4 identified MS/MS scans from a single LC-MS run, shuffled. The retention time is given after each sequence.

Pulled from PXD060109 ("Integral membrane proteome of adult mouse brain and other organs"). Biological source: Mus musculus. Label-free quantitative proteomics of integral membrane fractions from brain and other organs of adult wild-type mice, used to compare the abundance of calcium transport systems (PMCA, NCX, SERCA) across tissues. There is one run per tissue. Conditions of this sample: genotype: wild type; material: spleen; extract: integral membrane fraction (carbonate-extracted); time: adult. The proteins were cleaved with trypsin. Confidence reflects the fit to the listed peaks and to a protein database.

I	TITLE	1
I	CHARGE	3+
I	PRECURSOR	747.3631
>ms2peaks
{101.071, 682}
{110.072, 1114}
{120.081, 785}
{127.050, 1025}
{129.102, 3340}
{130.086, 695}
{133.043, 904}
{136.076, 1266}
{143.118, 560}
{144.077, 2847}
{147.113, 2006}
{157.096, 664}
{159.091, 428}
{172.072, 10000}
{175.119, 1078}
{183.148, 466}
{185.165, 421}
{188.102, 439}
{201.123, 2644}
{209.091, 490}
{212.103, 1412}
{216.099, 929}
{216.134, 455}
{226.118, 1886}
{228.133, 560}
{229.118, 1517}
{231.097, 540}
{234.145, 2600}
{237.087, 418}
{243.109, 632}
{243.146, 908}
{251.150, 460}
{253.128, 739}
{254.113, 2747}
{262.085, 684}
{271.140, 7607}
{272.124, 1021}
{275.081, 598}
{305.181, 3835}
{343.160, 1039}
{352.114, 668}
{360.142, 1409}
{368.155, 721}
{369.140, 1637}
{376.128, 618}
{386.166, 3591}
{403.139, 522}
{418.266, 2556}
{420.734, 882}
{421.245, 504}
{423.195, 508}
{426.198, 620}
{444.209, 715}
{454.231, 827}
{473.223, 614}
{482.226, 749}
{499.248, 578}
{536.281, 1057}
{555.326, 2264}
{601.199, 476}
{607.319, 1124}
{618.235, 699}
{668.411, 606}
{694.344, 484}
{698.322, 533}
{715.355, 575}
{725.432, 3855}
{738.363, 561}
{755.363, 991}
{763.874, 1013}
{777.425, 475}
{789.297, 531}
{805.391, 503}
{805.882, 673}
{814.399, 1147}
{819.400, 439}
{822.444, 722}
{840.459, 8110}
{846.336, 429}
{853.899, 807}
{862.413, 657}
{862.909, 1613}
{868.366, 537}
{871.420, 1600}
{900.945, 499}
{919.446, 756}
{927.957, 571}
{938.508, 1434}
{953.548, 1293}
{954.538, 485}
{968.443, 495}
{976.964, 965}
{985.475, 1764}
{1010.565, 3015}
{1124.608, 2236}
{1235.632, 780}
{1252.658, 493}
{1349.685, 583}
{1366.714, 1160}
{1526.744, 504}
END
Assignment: NGVDINTC[+57.0215]NQNGLN[+0.9840]GLHLASK - 0.99
Marked peaks:
| m/z | ion |
|---|---|
| 172.072 | b2 |
| 840.459 | y8 |
| 271.140 | b3 |
| 725.432 | y7 |
| 305.181 | y3 |
| 386.166 | b4 |
| 129.102 | y1-H2O |
| 1010.565 | y10 |
| 144.077 | a2 |
| 254.113 | b3-NH3 |
| 201.123 | y4-NH3^2 |
| 234.145 | y2 |
| 418.266 | y4 |
| 555.326 | y5 |
| 1124.608 | y11 |
| 147.113 | y1 |
| 985.475 | y18^2 |
| 369.140 | b4-NH3 |
| 862.909 | y16-NH3^2 |
| 871.420 | y16^2 |
| 229.118 | internal DI |
| 953.548 | y9 |
| 1366.714 | y13 |
| 814.399 | y15^2 |
| 110.072 | H immonium |
| 343.160 | internal DIN |
| 272.124 | internal GVD |
| 763.874 | y14^2 |
| 755.363 | y14-NH3^2 |
| 976.964 | y18-NH3^2 |
| 216.099 | internal NT |
| 243.146 | a3 |
| 133.043 | C(cam) immonium |
| 420.734 | y8^2 |
| 1235.632 | y12-NH3 |
| 919.446 | y17-NH3^2 |
| 482.226 | b5-NH3 |
| 253.128 | b3-H2O |
| 822.444 | y8-H2O |
| 368.155 | b4-H2O |
| 444.209 | internal DINT |
| 130.086 | y1-NH3 |
| 262.085 | internal TC[+57.0215] |
| 101.071 | Q immonium |
| 805.882 | y15-NH3^2 |
| 157.096 | internal GV |
| 862.413 | y16-H2O^2 |
| 243.109 | internal NQ |
| 376.128 | internal NTC[+57.0215] |
| 668.411 | y6 |
| 275.081 | internal C[+57.0215]N |
| 1349.685 | y13-NH3 |
| 499.248 | b5 |
| 927.957 | y17^2 |
| 228.133 | internal IN |
| 403.139 | internal C[+57.0215]NQ |
| 1526.744 | y14 |
| 805.391 | y15-H2O^2 |
| 968.443 | b18^2 |
| 1252.658 | y12 |
| 251.150 | internal LH |
| 216.134 | y2-H2O |
| 188.102 | internal NT-CO |
Eluted at 85.1 min

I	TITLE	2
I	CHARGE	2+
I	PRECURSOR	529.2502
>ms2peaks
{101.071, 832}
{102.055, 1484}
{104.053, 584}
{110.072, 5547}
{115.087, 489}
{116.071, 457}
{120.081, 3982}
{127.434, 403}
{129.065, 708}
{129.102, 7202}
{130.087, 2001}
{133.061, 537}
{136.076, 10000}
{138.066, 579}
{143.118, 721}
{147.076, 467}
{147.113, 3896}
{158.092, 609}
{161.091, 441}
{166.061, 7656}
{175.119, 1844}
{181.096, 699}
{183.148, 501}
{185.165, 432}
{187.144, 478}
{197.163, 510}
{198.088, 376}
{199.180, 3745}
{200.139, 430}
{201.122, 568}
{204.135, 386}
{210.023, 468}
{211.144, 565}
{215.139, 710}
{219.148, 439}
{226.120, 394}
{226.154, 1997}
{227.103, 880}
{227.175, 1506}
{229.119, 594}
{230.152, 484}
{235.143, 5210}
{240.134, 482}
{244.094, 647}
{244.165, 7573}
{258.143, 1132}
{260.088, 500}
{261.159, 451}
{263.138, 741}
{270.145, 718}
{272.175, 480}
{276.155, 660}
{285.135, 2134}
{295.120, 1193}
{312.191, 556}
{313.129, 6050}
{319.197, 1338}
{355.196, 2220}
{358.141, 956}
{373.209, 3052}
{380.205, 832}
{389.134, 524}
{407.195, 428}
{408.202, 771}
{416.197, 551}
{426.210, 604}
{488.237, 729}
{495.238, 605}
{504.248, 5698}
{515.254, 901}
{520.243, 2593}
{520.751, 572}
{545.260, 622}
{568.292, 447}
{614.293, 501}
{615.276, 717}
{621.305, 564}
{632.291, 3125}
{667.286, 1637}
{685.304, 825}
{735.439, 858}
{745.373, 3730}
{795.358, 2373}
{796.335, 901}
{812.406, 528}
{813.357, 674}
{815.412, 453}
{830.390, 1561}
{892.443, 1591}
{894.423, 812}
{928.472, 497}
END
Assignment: [+27.9949]-HFISGDEPK - 0.90
Marked peaks:
| m/z | ion |
|---|---|
| 166.061 | b1 |
| 244.165 | y2 |
| 129.102 | y1-H2O |
| 313.129 | b2 |
| 110.072 | H immonium |
| 120.081 | F immonium |
| 147.113 | y1 |
| 745.373 | y7 |
| 632.291 | y6 |
| 373.209 | y3 |
| 520.243 | p-H2O^2 |
| 355.196 | y3-H2O |
| 285.135 | a2 |
| 130.087 | y1-NH3 |
| 226.154 | y2-H2O |
| 667.286 | b6-H2O |
| 892.443 | y8 |
| 102.055 | E immonium |
| 295.120 | b2-H2O |
| 258.143 | internal ISG |
| 796.335 | b7-H2O |
| 227.103 | internal EP |
| 685.304 | b6 |
| 408.202 | b3-H2O |
| 488.237 | y4 |
| 545.260 | y5 |
| 495.238 | b4-H2O |
| 426.210 | b3 |
| 138.066 | a1 |
| 201.122 | internal IS |
| 389.134 | internal SGDE |
| 260.088 | internal SGD |
| 240.134 | internal ISG-H2O |
| 261.159 | internal FI |
Eluted at 54.5 min

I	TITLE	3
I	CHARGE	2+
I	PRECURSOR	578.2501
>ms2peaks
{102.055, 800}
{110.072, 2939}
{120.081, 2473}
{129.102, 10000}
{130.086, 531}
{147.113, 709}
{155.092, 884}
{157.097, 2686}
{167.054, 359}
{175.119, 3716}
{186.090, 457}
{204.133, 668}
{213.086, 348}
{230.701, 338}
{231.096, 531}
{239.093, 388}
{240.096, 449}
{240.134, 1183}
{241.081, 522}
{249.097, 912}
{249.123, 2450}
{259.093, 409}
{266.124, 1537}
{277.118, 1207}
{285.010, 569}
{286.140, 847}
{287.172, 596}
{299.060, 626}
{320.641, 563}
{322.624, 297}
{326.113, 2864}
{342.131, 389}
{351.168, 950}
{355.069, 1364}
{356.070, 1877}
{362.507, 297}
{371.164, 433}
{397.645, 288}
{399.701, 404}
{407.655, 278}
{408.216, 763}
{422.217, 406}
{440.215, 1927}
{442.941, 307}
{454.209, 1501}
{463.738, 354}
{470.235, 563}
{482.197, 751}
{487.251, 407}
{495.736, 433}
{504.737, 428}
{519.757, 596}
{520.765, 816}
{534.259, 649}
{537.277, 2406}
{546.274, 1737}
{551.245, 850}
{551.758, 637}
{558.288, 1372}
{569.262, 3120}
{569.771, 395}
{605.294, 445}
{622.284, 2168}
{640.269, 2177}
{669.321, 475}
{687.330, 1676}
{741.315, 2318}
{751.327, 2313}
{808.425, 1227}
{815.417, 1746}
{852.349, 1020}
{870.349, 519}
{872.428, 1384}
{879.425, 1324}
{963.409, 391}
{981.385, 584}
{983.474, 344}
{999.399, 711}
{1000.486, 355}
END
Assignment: GVEETADKC[+47.9847]R - 0.90
Marked peaks:
| m/z | ion |
|---|---|
| 129.102 | a2 |
| 175.119 | y1 |
| 569.262 | b6-H2O |
| 326.113 | y2 |
| 157.097 | b2 |
| 741.315 | y6 |
| 640.269 | y5 |
| 454.209 | y3 |
| 852.349 | y7-H2O |
| 286.140 | b3 |
| 102.055 | E immonium |
| 482.197 | b9-H2O^2 |
| 999.399 | y8 |
| 981.385 | b9 |
| 320.641 | y5^2 |
| 870.349 | y7 |
| 371.164 | y6^2 |
Eluted at 21.0 min

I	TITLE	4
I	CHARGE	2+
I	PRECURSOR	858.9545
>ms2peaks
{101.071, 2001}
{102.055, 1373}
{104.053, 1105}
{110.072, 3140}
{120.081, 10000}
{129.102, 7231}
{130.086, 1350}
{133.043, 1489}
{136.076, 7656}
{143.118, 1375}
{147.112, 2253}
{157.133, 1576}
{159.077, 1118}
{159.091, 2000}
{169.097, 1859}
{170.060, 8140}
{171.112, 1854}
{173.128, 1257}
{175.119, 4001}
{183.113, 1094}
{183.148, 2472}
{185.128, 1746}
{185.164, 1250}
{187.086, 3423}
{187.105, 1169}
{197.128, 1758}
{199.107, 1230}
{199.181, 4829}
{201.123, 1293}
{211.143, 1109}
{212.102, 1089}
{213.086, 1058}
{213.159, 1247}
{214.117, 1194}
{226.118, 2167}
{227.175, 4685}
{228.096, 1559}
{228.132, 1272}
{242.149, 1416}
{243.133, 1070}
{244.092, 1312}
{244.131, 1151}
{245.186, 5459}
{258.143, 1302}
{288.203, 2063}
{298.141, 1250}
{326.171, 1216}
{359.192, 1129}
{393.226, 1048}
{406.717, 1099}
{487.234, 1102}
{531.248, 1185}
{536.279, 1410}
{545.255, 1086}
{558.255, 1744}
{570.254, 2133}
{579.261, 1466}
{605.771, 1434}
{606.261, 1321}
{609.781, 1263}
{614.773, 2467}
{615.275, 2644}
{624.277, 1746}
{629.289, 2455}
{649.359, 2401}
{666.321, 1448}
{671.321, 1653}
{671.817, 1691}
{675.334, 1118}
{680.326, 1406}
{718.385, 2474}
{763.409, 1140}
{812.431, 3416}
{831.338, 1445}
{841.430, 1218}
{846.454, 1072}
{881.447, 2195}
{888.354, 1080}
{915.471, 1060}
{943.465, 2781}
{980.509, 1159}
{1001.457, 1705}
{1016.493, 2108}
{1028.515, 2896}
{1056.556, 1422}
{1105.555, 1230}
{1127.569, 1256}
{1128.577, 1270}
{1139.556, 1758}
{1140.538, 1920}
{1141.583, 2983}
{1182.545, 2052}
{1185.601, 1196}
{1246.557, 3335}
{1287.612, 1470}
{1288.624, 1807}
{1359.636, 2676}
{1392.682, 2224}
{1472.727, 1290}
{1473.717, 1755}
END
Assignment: ADKDQASDGLSSALLIL - 0.99
Marked peaks:
| m/z | ion |
|---|---|
| 245.186 | y2 |
| 227.175 | y2-H2O |
| 1246.557 | b13 |
| 1359.636 | b14 |
| 615.275 | b13-NH3^2 |
| 614.773 | b13-H2O^2 |
| 629.289 | b6 |
| 101.071 | Q immonium |
| 1473.717 | b15+i |
| 558.255 | b5 |
| 1001.457 | b10 |
| 671.817 | b14-NH3^2 |
| 671.321 | b14-H2O^2 |
| 579.261 | b12-H2O^2 |
| 831.338 | b8 |
| 680.326 | b14^2 |
| 1472.727 | b15 |
| 298.141 | b3-NH3 |
| 159.077 | a2 |
Eluted at 133.5 min